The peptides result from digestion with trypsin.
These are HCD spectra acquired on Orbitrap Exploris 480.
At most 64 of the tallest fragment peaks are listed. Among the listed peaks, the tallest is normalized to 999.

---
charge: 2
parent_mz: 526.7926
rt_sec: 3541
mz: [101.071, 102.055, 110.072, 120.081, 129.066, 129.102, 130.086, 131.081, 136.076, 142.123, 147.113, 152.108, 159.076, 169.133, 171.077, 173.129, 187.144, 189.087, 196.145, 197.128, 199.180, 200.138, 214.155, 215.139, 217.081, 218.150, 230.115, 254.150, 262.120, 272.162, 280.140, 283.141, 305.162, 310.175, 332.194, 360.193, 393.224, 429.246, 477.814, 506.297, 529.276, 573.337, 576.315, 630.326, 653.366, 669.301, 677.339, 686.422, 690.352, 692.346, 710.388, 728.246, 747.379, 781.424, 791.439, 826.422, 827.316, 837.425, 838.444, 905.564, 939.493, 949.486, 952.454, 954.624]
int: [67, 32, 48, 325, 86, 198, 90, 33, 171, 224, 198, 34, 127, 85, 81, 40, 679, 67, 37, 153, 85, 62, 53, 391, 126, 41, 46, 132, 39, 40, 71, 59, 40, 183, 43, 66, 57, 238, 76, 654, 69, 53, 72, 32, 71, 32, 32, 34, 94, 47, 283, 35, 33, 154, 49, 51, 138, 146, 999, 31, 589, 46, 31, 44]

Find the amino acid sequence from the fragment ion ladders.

The precursor at m/z 526.7926 with charge 2+ has a neutral mass of 1051.571 Da.

The y series goes from the C-terminus, and its starting value is water plus a proton (19.018):
y1 147.113: +128.095 = K
y2 310.175: +163.062 = Y
y4 506.297: +196.122 = a gap (could be P + V, in either order)
y5 653.366: +147.069 = F
y6 710.388: +57.022 = G
y7 781.424: +71.036 = A
y8 838.444: +57.020 = G
y9 939.493: +101.049 = T
Subtract the last y ion from the whole peptide (MH+): 113.08 = L/I

b series read N-terminus first; origin at a proton (1.007):
b2 215.139: +214.132 = a gap (could be L/I + T, in either order)
b3 272.162: +57.023 = G

Reading, N- to C-terminus: LTGAGF<196.122>YK (unresolved stretches are given as masses). Leu and Ile weigh the same, so both are written L.

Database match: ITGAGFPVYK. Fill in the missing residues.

PV accounts for the 196.122 gap (calc. 196.121).
Total: 1051.570 Da calculated, 1051.571 Da from the precursor.

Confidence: very strong, 99%
Peak annotations:
int(GA-28) 101.07
immonium F 120.08
int(GA) 129.07
y1-18 129.10
y1-17 130.09
int(TG-28) 131.08
immonium Y 136.08
y1 147.11
int(TG) 159.08
a2 187.14
b2-18 197.13
b2 215.14
int(TGA) 230.12
b3-18 254.15
b3 272.16
y2 310.18
int(PVY) 360.19
y4 506.30
b6-18 529.28
y5 653.37
y6 710.39
y7 781.42
y8 838.44
y9 939.49
Probably mixed in: TDFNFPGQK (2+), giving b2 217.08, y3 332.19, y4 429.25, y5 576.32, y6 690.35, y7 837.43, y8 952.45